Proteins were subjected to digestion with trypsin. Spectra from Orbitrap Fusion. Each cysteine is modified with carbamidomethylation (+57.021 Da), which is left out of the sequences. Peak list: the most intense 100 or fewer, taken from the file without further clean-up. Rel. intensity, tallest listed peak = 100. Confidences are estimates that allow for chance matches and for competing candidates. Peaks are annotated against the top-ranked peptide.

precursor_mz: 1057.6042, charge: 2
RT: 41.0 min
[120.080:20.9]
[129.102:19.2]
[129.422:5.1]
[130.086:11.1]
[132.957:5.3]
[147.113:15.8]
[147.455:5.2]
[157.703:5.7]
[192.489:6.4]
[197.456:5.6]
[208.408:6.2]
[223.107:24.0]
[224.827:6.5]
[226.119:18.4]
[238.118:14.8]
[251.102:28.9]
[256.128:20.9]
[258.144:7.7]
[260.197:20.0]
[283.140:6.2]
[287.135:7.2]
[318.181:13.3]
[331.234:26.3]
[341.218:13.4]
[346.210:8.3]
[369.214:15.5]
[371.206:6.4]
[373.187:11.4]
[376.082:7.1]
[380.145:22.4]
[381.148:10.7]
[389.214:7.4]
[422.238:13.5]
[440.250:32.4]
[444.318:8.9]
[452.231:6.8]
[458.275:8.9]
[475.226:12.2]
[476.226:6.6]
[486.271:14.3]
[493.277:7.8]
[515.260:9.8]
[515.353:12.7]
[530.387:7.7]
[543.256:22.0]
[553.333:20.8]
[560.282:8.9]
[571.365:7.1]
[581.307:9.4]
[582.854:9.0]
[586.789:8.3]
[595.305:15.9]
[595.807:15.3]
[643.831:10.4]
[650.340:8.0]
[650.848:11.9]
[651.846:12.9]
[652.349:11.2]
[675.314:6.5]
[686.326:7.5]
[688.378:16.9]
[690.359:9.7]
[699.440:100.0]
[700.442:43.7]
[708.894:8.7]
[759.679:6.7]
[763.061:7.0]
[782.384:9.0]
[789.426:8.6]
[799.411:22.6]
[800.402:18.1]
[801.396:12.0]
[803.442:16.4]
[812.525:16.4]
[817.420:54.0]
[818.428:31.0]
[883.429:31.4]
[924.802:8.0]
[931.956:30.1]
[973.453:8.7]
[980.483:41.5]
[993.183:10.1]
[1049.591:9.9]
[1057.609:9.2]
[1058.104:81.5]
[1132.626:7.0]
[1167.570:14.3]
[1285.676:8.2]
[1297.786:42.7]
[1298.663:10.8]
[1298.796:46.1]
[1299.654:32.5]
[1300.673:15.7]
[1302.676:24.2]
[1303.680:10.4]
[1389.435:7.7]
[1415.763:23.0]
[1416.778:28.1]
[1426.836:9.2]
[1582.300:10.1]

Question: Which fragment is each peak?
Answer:
- 147.113: y_1 +K
- 260.197: y_2 +I
- 331.234: y_3 +A
- 444.318: y_4 +I
- 515.353: y_5 +A
- 699.440: y_7 +PS
- 812.525: y_8 +I
- 1297.786: y_12
- 1426.836: y_13 +E
- 318.181: b_3 +LGF
- 389.214: b_4 +A
- 560.282: b_6 +GN
- 688.378: b_7 +K
- 817.420: b_8 +E
- 595.305: b_11 2+ +PQF
- 1302.676: b_12 +I
- 651.846: b_12 2+
- 1415.763: b_13 +I
- 129.102: y_1-H2O
- 130.086: y_1-NH3
- 371.206: b_4-H2O
- 543.256: b_6-NH3
- 799.411: b_8-H2O
- 586.789: b_11-NH3 2+
- 789.426: a_8
- 1057.609: p 2+
- 238.118: internal PSA-H2O
- 256.128: internal PSA
- 369.214: internal IPSA
- 373.187: internal PQF
- 440.250: internal PSAIA
- 486.271: internal PQFI
- 553.333: internal PSAIAI
- 120.080: F immonium
- 595.807: b_11 2+ 13C
- 652.349: b_12 2+ 13C
- 700.442: y_7 13C
- 818.428: b_8 13C
- 1298.796: y_12 13C
- 1303.680: b_12 13C
- 1416.778: b_13 13C

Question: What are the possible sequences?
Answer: LGFAGNKEPQFIIPSAIAIK - confident, 99%

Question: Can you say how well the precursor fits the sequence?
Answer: The m/z should be 1057.6041 in theory, so the error is +0.1 ppm.